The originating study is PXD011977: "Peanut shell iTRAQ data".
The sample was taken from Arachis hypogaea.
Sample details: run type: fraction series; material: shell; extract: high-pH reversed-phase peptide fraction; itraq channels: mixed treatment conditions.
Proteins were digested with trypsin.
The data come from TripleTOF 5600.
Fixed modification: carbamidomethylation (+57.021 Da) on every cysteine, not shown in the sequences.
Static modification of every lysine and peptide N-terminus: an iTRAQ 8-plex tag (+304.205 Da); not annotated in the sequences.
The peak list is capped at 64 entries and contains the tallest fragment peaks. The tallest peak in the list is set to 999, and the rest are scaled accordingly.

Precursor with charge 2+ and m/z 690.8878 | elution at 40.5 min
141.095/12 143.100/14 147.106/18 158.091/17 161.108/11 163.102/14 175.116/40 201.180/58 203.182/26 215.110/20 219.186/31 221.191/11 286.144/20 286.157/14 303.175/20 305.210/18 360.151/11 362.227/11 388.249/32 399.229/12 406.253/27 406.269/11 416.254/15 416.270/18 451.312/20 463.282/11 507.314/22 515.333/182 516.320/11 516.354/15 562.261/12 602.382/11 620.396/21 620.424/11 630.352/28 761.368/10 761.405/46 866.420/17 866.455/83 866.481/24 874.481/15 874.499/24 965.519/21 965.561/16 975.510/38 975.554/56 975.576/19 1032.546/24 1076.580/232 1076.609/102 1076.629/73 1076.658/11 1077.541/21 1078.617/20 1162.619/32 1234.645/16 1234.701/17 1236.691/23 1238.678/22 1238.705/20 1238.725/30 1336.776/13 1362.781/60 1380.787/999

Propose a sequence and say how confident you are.
TTLMDVLAGR - confident

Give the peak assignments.
y1-NH3 (158.091) | y1 (175.116) | y2-NH3 (215.110) | y3-NH3 (286.144) | y3 (303.175) | tag ion (305.210) | y4-NH3 (399.229) | b1 (406.253) | y4 (416.254) | b2 (507.314) | y5 (515.333) | b3-H2O (602.382) | b3 (620.396) | y6 (630.352) | y7 (761.405) | b5 (866.455) | y8 (874.481) | b6 (965.519) | y9 (975.510) | b7 (1078.617)

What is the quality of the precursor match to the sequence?
The expected m/z is 690.8947, making the error -10.1 ppm.